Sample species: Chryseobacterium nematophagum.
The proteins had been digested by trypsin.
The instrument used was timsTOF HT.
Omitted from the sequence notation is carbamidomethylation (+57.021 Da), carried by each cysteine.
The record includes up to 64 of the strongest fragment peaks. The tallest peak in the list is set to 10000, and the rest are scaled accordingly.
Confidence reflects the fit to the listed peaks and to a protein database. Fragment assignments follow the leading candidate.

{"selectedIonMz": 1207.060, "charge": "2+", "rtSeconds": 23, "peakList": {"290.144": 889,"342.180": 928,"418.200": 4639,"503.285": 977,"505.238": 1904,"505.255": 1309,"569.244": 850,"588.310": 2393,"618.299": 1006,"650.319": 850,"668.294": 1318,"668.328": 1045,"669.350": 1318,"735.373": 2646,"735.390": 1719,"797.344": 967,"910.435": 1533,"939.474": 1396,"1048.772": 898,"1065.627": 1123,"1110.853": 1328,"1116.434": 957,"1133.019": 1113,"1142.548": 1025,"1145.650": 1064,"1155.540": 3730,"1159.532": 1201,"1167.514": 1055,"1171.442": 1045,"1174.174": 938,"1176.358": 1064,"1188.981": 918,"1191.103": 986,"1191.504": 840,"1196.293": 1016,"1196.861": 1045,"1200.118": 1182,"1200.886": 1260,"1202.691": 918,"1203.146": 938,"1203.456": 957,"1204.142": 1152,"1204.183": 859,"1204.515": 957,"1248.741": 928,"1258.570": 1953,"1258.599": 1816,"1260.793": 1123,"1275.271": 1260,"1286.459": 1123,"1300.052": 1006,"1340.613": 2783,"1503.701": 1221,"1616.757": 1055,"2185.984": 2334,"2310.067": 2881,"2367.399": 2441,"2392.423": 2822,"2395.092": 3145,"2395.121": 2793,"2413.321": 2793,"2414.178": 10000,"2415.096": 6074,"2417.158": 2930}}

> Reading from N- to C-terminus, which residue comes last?
Arginine, i.e. R.

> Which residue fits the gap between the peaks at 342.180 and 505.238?
Measured gap 163.058 versus residue mass 163.063: a match to tyrosine (Y).

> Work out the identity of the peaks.
290.144: y2 | 342.180: b3 | 418.200: y3 | 505.238: b4 | 588.310: y5 | 668.294: b5 | 735.373: y6 | 797.344: b6 | 910.435: b7 | 939.474: y8 | 1155.540: y10 | 1258.570: b10 | 1340.613: y12 | 1503.701: y13 | 1616.757: y14 | 2185.984: y18

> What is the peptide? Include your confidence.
{"NINYYEIYNASEGFFGIQDR": 0.99}

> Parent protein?
GH3 auxin-responsive promoter family protein (D1631_03700, A0A3M7TEM2), residues 270 to 289; the same sequence is also encoded elsewhere (other genes: 1).